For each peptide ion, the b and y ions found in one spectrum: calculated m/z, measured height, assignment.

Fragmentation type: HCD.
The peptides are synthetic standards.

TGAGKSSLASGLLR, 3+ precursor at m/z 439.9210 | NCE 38
159.076	431	b2
175.119	468	y1
201.147	4	y3²⁺
230.114	59	b3
287.135	41	b4
288.203	216	y2
295.151	6	b7²⁺
401.287	129	y3
415.230	56	b5
458.309	554	y4
502.262	39	b6
516.314	110	y10²⁺
544.825	6	y11²⁺
545.341	999	y5
589.294	103	b7
616.378	651	y6
702.378	57	b8
729.462	120	y7
773.415	7	b9
816.494	223	y8
903.526	458	y9
1031.621	7	y10
1088.642	7	y11

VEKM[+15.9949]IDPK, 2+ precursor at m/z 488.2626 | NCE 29
147.113	53	y1
244.166	999	y2
357.213	54	b3
504.249	185	b4
732.360	377	b6
747.407	39	y6

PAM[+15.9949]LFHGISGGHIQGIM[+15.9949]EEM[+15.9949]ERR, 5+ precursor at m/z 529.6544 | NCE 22
166.114	433	y2²⁺
169.097	302	b2
304.153	136	y4²⁺
357.176	924	b6²⁺
368.674	298	y5²⁺
385.686	330	b7²⁺
407.866	383	b12³⁺
437.532	214	y10³⁺
445.561	190	b13³⁺
475.227	532	y11³⁺
488.247	485	b14³⁺
507.254	315	b15³⁺
514.255	236	b10²⁺
587.938	720	y15³⁺
591.766	228	y9²⁺
607.298	292	y4
611.295	890	b12²⁺
625.633	262	y16³⁺
644.640	999	y17³⁺
655.795	752	y10²⁺

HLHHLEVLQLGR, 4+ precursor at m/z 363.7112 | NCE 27
175.119	186	y1
232.140	335	y2
251.150	76	b2
263.138	102	b4²⁺
319.680	147	b5²⁺
345.224	472	y3
384.201	999	b6²⁺
388.209	47	b3
433.735	597	b7²⁺
473.283	94	y4
490.277	86	b8²⁺
525.268	101	b4
638.352	25	b5
767.395	77	b6
866.463	73	b7

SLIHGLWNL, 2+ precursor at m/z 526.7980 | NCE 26
132.102	999	y1
201.123	267	b2
246.145	369	y2
451.266	121	b4
461.251	170	b8²⁺
508.288	124	b5
621.372	531	b6
807.451	458	b7
921.494	669	b8

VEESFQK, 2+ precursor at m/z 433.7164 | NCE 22
147.113	105	y1
229.118	557	b2
509.272	180	y4
638.314	999	y5
767.357	517	y6

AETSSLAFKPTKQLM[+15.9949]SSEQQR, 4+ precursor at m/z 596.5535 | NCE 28
175.119	19	y1
201.087	245	b2
302.135	22	b3
303.178	10	y2
431.236	9	y3
483.577	21	y12³⁺
526.275	13	y13³⁺
560.279	14	y4
575.298	22	y14³⁺
598.977	35	y15³⁺
636.672	27	y16³⁺
647.311	15	y5
665.682	82	y17³⁺
694.693	163	y18³⁺
724.862	173	y12²⁺
728.376	999	y19³⁺
734.343	38	y6
771.390	108	y20³⁺
788.909	30	y13²⁺
862.443	68	y14²⁺
881.378	19	y7
897.962	37	y15²⁺
998.020	18	y17²⁺